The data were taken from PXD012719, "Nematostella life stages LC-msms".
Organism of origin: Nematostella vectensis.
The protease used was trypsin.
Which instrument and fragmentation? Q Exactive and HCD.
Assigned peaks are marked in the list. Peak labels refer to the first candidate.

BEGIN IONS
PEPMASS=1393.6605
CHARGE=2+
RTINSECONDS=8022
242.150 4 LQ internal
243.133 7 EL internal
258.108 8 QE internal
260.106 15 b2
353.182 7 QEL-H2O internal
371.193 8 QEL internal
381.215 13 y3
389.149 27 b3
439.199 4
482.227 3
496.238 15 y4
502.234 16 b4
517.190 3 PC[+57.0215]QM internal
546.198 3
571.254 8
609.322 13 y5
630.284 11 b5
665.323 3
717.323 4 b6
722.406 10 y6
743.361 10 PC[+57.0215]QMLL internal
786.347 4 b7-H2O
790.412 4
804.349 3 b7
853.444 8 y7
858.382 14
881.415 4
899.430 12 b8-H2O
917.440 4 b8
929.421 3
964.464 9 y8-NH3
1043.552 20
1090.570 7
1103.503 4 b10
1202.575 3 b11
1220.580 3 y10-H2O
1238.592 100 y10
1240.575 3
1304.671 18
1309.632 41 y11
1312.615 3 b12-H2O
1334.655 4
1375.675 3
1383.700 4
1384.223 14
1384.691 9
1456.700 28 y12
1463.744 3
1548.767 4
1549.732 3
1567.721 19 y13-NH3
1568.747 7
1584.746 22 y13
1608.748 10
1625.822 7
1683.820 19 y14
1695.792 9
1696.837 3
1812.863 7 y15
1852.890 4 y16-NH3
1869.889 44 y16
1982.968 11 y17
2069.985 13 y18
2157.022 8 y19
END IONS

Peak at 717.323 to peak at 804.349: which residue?
The residue mass of serine (S) is 87.032, which matches the gap of 87.026.

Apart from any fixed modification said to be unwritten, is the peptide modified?
Yes. Modification list: carbamidomethylation on C16.

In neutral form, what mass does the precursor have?
2785.306 Da, obtained as 2 × (m/z − 1.00728).

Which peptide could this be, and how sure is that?
#1 MQELQSSIGEVQFAPC[+57.0215]QMLLDYAK (99%)